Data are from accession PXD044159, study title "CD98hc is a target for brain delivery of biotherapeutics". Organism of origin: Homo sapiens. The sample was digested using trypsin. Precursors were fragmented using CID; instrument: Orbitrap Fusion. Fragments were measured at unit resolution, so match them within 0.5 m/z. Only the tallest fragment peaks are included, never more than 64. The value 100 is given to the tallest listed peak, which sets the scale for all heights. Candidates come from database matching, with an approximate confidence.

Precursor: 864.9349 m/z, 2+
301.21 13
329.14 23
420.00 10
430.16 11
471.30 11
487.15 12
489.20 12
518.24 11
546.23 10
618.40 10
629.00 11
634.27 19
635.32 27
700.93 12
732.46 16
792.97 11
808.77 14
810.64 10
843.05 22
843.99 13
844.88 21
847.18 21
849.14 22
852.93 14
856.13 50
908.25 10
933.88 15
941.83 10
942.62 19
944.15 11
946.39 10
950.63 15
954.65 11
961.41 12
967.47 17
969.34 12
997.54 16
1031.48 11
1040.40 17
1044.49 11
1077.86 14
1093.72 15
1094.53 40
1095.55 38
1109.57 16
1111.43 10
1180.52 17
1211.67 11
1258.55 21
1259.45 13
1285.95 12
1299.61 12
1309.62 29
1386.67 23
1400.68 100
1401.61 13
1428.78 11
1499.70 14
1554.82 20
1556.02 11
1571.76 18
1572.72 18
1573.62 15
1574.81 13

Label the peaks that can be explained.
{"420.00": "y3", "471.30": "b2", "618.40": "b3", "732.46": "b4", "856.13": "parent-H2O^2", "997.54": "y8", "1094.53": "y9-NH3", "1109.57": "b7", "1111.43": "y9", "1180.52": "b8", "1258.55": "y10", "1259.45": "y10 M+1", "1309.62": "b9", "1386.67": "y11", "1554.82": "b11", "1556.02": "b11 M+1"}

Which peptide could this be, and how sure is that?
[TMT6plex]-LQFNETFAEMNR
Confidence: very high, 99%
Competing matches: nothing close

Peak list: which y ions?
y3, y8, y9, y10 and y11.

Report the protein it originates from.
Cytochrome c oxidase subunit 4 isoform 2, mitochondrial (COX4I2, Q96KJ9), residues 86 to 97.

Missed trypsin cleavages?
No missed cleavages.

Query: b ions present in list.
b2, b3, b4, b7, b8, b9 and b11.